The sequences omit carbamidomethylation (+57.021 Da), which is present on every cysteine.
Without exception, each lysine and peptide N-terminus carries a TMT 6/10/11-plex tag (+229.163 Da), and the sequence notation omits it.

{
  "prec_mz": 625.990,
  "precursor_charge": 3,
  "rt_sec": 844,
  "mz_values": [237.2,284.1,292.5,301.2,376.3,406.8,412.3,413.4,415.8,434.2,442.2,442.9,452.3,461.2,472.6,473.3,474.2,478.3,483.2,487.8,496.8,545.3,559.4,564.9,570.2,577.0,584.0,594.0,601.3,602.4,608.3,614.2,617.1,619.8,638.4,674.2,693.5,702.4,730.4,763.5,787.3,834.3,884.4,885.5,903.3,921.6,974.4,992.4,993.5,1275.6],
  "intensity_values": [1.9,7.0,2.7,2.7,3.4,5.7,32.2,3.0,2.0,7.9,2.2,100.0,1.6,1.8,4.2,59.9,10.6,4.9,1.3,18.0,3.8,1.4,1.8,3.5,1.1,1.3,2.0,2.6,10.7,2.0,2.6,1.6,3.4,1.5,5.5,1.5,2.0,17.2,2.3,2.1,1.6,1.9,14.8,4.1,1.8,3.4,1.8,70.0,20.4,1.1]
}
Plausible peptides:
- VESECSAPGEQPK | very high
Modifications: only the fixed ones | Chemical formula: C73[13C]8H132N18[15N]2O28S | Monoisotopic mass: 1874.9450 Da | Intensity explained: 77% | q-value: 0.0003 | Taxon: Homo sapiens | Neutral mass: 1874.948 Da
Interpreted peaks: 376.3 y_1+ | 442.9 y_6++ | 473.3 y_2+ | 474.2 y_2+ M+1 | 478.3 y_7++ | 487.8 b_7-H2O++ | 496.8 b_7++ | 545.3 b_3+ | 564.9 b_9-H2O++ | 601.3 y_3+ | 602.4 y_3+ M+1 | 638.4 b_10++ | 693.5 b_11-H2O++ | 702.4 b_11++ | 730.4 y_4+ | 834.3 b_5+ | 884.4 y_6+ | 885.5 y_6+ M+1 | 992.4 b_7+ | 993.5 b_7+ M+1 | 1275.6 b_10+

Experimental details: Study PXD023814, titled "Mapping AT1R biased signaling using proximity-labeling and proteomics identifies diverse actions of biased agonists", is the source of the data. The sample under study is from Homo sapiens. Doxycycline-induced AT1R-APEX cells, biotin-phenol/H2O2 labeling, TCA precipitation, streptavidin enrichment, LysC/trypsin on-bead digestion, SL-TMT labeling and pooling, Sep-Pak C18; Orbitrap Fusion / Fusion Lumos LC-MS/MS. The sample: material: cells (streptavidin-enriched proximity-labeled proteins); genotype: doxycycline-inducible AT1R-APEX overexpression; extract: biotin-streptavidin enrichment; method: TMT multiplexed labeling, Orbitrap. Enzymatic digestion was performed using trypsin. The experiment used CID for fragmentation. Fragments were measured at unit resolution, so match them within 0.5 m/z.